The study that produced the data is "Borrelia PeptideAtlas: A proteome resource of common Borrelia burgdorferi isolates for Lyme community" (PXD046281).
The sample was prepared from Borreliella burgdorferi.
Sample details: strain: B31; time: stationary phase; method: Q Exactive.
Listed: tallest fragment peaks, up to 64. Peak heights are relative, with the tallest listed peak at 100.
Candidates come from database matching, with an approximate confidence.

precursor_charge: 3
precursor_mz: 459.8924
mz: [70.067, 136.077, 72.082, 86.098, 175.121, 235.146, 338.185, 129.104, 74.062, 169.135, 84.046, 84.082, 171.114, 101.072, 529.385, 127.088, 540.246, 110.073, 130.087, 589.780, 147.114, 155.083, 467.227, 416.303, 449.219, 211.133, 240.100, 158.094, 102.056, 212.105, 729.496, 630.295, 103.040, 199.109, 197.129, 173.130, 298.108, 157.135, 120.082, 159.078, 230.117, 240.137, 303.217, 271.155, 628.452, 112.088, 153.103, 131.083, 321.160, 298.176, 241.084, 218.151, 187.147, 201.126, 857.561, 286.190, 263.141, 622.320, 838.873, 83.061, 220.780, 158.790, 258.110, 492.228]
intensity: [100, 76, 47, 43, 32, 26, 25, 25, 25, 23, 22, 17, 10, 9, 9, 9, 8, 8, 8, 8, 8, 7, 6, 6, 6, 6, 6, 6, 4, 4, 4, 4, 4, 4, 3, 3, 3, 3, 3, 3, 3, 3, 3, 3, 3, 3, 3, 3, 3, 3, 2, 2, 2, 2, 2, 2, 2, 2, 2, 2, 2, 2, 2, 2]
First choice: no peptide assigned
Precursor neutral mass: 1376.655 Da